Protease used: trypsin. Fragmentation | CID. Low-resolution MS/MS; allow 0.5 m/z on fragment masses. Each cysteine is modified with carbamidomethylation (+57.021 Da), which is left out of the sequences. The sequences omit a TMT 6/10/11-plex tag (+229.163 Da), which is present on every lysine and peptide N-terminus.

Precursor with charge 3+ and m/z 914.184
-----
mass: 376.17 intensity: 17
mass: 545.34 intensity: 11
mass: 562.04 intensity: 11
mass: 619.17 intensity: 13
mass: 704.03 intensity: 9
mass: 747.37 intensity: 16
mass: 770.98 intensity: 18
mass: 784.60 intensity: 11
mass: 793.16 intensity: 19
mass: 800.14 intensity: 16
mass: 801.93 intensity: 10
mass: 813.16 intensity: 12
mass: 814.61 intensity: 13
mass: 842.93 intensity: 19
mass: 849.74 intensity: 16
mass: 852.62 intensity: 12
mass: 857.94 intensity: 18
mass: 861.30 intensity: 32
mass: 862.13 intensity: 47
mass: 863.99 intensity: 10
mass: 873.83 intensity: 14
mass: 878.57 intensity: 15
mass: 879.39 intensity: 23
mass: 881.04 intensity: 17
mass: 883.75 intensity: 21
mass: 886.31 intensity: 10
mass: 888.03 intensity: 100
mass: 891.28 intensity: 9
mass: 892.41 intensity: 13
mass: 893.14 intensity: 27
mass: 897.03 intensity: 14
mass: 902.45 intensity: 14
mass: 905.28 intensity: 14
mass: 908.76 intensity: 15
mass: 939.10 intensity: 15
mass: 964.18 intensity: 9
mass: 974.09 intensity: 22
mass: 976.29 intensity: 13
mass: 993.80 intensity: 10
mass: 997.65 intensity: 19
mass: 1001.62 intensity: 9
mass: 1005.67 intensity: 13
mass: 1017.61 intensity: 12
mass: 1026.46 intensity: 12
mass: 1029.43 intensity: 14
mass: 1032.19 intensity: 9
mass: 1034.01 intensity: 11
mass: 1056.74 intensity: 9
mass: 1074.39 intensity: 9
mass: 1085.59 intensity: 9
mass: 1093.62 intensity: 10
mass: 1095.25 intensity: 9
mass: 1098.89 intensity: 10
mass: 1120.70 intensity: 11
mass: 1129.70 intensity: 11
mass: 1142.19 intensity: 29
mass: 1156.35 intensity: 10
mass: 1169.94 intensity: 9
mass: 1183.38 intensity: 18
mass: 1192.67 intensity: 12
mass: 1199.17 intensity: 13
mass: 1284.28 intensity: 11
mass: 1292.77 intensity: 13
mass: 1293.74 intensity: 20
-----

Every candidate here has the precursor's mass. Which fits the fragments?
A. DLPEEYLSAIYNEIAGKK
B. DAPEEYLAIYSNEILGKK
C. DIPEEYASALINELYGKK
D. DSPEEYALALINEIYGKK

(A)
Matched b and y ions: 11 for A, 4 for B, 9 for C and 3 for D.

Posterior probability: 99%
Labelled peaks: 861.30 (y_4) | 1142.19 (y_16^2) | 1183.38 (b_17^2) | 376.17 (y_1) | 747.37 (y_9^2) | 1029.43 (y_14^2) | 976.29 (b_15^2 or b_6) | 1093.62 (y_15^2)